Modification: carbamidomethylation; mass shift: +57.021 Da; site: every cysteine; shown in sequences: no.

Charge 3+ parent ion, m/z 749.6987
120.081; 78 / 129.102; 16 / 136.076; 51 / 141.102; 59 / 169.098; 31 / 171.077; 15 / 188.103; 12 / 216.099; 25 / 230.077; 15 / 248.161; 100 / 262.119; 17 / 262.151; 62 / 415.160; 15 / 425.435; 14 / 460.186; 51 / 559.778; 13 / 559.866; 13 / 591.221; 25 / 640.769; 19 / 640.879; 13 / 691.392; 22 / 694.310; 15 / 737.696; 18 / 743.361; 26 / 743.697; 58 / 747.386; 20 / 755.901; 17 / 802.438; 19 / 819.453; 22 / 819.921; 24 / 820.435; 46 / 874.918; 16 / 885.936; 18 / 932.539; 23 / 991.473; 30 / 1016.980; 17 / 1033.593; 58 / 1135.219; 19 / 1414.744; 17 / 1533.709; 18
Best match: QSFNMEQANYTIQSLKDTK selected as M+1 0.85
PTMs: none | Theoretical neutral mass: 2245.0685 Da | Backbone bonds with an ion: 7 of 18 | Protein match: Charged multivesicular body protein 5 (CHMP5, Q9NZZ3) | Residues: 85-103 | Species: Homo sapiens | Neutral mass: 2246.074 Da (M+1 peak)
Explained peaks: 248.161 is y2+ | 120.081 is imm(F) | 743.697 is p-NH3+++ | 1033.593 is y9+ | 136.076 is imm(Y) | 460.186 is b4-NH3+ | 743.361 is p-H2O+++ | 216.099 is b2+ | 591.221 is b5-NH3+ | 819.921 is y14++ | 932.539 is y8+ | 819.453 is y7+ | 691.392 is y6+ | 802.438 is y7-NH3+ | 262.119 is int FN | 129.102 is y1-H2O+ | 188.103 is a2+

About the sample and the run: organism=Homo sapiens. Acquired with HCD fragmentation.